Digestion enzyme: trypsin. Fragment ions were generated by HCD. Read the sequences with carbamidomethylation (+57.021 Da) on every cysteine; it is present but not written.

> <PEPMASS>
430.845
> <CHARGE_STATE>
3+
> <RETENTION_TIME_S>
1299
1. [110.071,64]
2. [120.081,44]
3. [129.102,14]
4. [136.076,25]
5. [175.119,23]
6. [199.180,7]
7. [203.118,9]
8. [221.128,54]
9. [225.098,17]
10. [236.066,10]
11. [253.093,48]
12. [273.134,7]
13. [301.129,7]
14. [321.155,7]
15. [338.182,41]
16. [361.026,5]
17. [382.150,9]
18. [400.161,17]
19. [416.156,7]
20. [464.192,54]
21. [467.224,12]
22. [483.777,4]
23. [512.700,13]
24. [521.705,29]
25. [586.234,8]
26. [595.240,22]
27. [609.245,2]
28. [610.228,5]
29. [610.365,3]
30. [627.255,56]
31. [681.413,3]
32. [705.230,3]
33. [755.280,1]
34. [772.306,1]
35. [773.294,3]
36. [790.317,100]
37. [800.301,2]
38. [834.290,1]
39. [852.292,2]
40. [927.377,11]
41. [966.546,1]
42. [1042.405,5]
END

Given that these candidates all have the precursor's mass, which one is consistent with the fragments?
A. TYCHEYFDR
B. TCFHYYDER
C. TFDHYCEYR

Pick C, TFDHYCEYR. Matched b and y ions per candidate: 2 for A, 2 for B and 10 for C.

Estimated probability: 0.99
Fragment ions:
| m/z | ion |
|---|---|
| 110.07 | imm H |
| 120.08 | imm F |
| 136.08 | imm Y |
| 175.12 | y1 |
| 221.13 | a2 |
| 225.10 | internal-DH-CO |
| 253.09 | internal-DH |
| 273.13 | internal-HY-CO |
| 301.13 | internal-HY |
| 321.16 | y2-NH3 |
| 338.18 | y2 |
| 400.16 | internal-FDH |
| 416.16 | internal-DHY |
| 464.19 | y6^2+ |
| 467.22 | y3 |
| 512.70 | y7-H2O^2+ |
| 521.71 | y7^2+ |
| 586.23 | y8-H2O^2+ |
| 595.24 | y8^2+ |
| 609.25 | y4-H2O |
| 610.23 | y4-NH3 |
| 627.26 | y4 |
| 772.31 | y5-H2O |
| 773.29 | y5-NH3 |
| 790.32 | y5 |
| 927.38 | y6 |
| 1042.41 | y7 |